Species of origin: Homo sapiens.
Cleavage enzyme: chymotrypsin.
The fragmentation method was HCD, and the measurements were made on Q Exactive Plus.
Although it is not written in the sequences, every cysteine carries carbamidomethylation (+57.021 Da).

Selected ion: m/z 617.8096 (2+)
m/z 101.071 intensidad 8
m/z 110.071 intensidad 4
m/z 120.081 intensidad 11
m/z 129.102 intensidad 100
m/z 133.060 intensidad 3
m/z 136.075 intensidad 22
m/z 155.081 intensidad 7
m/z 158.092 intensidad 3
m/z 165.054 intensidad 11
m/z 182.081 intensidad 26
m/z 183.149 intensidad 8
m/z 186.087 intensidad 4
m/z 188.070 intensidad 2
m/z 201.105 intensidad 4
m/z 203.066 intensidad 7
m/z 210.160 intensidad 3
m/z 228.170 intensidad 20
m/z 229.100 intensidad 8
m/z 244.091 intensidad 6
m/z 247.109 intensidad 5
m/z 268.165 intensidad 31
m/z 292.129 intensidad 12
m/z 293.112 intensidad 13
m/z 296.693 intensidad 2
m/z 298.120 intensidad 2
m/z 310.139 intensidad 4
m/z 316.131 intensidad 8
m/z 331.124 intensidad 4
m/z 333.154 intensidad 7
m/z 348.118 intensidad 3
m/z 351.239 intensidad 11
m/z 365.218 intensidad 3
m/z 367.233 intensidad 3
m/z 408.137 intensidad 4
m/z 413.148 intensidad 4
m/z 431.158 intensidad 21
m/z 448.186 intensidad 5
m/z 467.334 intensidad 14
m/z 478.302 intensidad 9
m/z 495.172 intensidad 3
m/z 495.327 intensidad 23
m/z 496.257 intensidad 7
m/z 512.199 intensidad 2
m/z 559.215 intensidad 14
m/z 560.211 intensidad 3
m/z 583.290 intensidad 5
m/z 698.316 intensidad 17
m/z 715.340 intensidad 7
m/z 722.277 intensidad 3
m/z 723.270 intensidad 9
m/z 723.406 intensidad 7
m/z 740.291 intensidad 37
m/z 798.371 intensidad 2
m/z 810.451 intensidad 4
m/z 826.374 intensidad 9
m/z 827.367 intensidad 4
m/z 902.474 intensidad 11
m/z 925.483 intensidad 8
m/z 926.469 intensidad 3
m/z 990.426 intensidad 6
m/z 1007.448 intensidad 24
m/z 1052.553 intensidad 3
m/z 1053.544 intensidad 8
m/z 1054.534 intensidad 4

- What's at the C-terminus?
  The residue is tyrosine (Y).

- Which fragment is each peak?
  y1 (182.08), y2 (310.14), y4 (512.20), y6 (740.29), y9 (1007.45), b2 (228.17), b5 (495.33), b6(2+) (296.69), b8 (810.45), b9 (925.48), b10 (1053.54), y2-H2O (292.13), y2-NH3 (293.11), y3-NH3 (408.14), y4-NH3 (495.17), y6-H2O (722.28), y6-NH3 (723.27), y9-NH3 (990.43), b2-H2O (210.16), b4-NH3 (365.22), b5-NH3 (478.30), a5 (467.33), internal-PGL (268.17), internal-PMS-H2O (298.12), internal-PMS (316.13), internal-SDQ (331.12), internal-VPGL (367.23), internal-PMSD (431.16), internal-PGLPM (496.26), internal-PMSDQ (559.22), internal-PGLPMS (583.29), immonium Q (101.07), immonium Y (136.08)

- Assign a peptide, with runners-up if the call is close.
  KVPGLPMSDQY (0.99)

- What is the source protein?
  AP-3 complex subunit delta-1 (AP3D1, O14617), residues 714 to 724.

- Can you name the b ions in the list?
  b2, b5, b6, b8, b9 and b10.